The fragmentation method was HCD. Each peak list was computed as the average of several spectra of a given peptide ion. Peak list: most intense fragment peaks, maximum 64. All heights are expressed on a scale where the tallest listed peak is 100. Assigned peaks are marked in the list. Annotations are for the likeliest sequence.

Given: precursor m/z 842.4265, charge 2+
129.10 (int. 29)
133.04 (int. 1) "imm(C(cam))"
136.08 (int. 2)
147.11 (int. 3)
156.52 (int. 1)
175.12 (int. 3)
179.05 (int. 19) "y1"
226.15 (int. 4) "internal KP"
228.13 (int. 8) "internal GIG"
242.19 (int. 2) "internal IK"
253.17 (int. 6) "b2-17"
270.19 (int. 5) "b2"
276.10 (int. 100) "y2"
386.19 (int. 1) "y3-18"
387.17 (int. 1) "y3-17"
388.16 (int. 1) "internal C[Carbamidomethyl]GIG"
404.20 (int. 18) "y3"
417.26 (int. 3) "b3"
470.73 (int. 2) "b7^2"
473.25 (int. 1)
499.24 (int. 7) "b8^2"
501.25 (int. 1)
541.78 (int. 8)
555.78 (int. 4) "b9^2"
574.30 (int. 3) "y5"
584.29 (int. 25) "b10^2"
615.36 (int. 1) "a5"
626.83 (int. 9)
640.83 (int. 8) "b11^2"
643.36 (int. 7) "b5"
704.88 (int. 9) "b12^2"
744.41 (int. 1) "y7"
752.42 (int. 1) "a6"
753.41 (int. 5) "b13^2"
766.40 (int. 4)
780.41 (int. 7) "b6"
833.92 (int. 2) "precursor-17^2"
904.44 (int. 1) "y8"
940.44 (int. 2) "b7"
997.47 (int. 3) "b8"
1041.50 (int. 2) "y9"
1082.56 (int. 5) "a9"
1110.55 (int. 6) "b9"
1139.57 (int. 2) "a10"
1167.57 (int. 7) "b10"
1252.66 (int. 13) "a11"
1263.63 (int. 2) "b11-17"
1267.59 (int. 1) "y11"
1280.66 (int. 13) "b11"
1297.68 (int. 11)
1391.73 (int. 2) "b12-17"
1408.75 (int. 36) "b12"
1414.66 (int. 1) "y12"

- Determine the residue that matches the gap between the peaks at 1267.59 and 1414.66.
  A gap of 147.07 fits phenylalanine (F), residue mass 147.07.

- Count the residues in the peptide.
  Number of residues: 14.

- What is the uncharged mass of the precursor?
  (m/z − 1.00728) × 2 = 1682.838 Da.

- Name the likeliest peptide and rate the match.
    IRFPEHC[Carbamidomethyl]GIGIKPC[Carbamidomethyl]: 99%

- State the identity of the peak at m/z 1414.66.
  The ion y12 gives the peak at m/z 1414.66; it corresponds to the last 12 residues (FPEHCGIGIKPC), charge 1+.

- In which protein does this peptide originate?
  Isocitrate dehydrogenase [NADP] (icd, P08200), residues 188 to 201.